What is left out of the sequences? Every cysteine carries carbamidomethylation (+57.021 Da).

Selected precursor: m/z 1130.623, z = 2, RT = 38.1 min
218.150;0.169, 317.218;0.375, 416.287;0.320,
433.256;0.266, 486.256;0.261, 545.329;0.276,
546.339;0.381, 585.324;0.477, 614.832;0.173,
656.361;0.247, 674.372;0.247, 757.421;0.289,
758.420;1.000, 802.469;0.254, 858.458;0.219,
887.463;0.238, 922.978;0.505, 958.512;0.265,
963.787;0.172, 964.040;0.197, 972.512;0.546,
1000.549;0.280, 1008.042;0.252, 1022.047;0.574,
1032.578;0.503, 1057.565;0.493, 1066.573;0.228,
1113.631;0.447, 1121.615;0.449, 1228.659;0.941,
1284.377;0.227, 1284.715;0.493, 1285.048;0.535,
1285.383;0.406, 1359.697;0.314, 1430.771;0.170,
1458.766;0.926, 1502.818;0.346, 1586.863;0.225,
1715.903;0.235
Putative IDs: {"YLRIPDEIIDMVKEEVVAK": "firm, 99%"}
PTMs: none
Theoretical neutral mass: 2259.2185 Da
Cleavages seen: 15 of 18
Taxon: Homo sapiens
Order not fixed by the main ion series: Y1-R3, P5-D6
Fragment assignments: 218.150 [y2], 317.218 [y3], 416.287 [y4], 433.256 [b3], 486.256 [internal VKEE], 545.329 [y5], 546.339 [b4], 614.832 [b10^2+], 656.361 [y6-H2O], 674.372 [y6], 758.420 [b6], 802.469 [y7], 858.458 [b14^2+], 887.463 [b7], 922.978 [b15^2+], 972.512 [b16^2+], 1000.549 [b8], 1022.047 [b17^2+], 1032.578 [y9], 1057.565 [b18^2+], 1113.631 [b9], 1121.615 [prec-H2O^2+], 1228.659 [b10], 1359.697 [b11], 1430.771 [a12], 1458.766 [b12], 1502.818 [y13], 1586.863 [b13], 1715.903 [b14]

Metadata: The sample under study is from Homo sapiens. Proteins were digested with trypsin. Fragmentation technique: HCD.